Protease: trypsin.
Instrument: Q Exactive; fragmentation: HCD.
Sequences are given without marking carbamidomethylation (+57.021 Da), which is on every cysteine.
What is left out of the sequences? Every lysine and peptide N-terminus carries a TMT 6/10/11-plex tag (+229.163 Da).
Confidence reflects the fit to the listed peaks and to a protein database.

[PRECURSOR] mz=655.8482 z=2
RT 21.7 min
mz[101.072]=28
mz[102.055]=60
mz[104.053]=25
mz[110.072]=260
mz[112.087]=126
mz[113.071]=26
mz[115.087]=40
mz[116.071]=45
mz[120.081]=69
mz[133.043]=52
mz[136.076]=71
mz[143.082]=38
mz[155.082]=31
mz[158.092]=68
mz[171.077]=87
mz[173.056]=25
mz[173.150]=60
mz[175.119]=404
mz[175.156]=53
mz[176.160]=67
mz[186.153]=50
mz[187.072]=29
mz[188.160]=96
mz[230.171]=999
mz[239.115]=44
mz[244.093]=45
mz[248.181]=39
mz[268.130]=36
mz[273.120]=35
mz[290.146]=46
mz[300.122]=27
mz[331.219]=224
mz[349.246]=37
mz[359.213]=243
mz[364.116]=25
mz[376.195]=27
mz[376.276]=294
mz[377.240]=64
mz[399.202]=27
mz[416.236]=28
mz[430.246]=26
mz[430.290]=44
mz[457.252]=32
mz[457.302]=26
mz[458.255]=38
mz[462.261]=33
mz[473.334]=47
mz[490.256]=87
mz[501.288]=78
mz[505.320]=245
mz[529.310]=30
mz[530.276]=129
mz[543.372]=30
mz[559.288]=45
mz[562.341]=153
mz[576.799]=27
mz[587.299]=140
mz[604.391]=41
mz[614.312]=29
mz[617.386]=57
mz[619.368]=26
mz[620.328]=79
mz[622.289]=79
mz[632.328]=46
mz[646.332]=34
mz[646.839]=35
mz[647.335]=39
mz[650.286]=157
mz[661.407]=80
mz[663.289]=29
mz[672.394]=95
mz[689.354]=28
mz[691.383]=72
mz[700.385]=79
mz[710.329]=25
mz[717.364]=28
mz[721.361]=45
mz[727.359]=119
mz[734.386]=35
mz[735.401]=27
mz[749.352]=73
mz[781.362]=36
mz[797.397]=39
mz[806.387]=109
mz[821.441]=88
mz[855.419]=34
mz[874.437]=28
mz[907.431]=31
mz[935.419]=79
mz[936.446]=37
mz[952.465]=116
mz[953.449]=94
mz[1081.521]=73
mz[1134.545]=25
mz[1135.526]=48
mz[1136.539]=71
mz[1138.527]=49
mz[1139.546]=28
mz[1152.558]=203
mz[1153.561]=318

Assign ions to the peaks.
{"376.276": "y1 +K", "505.320": "y2 +E", "562.341": "y3 +G", "661.407": "y4 +V", "821.441": "y5 +C", "359.213": "b1 +E", "490.256": "b2 +M", "650.286": "b3 +C", "749.352": "b4 +V", "935.419": "b6 +GE", "331.219": "a1", "462.261": "a2", "622.289": "a3", "721.361": "a4", "646.839": "p-H2O^2+", "647.335": "p-NH3^2+", "102.055": "Imm-E", "104.053": "Imm-M", "133.043": "Imm-C(cam)", "230.171": "cleaved tag"}

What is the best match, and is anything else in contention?
EMCVGEK (99%)

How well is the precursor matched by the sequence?
m/z (calc) = 655.8461; error = +3.2 ppm.

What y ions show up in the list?
y1, y2, y3, y4 and y5.

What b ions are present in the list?
b1, b2, b3, b4 and b6.